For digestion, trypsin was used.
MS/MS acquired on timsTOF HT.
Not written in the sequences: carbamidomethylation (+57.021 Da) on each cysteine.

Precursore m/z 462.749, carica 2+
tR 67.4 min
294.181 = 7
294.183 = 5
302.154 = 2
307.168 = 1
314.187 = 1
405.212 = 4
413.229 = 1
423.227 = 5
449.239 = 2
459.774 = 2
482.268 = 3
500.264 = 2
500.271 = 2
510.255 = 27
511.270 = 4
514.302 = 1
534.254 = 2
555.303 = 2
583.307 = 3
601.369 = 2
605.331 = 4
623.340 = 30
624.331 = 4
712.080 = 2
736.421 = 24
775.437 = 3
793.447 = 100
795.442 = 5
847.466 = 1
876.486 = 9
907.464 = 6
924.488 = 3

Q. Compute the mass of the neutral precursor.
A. The calculation (m/z − 1.00728) × 2 returns 923.483 Da.

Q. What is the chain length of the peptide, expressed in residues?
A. The peptide is 8 residues long.

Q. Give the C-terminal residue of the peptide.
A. K (lysine).

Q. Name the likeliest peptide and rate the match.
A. MGLLSEFK
Conf.: almost certain

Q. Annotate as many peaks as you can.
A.
ion	m/z
y2	294.18
b3	302.15
y3-H2O	405.21
y3	423.23
y4	510.26
y5-H2O	605.33
y5	623.34
y6	736.42
y7-H2O	775.44
y7	793.45
prec	924.49

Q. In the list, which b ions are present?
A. b3.

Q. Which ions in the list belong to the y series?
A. y2, y3, y4, y5, y6 and y7.

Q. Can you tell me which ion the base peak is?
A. At m/z 793.447 the ion is y7, which denotes the last 7 residues (GLLSEFK), charge 1+.

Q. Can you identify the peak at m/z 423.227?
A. m/z 423.227, ion y3, the last 3 residues (EFK), charge 1+.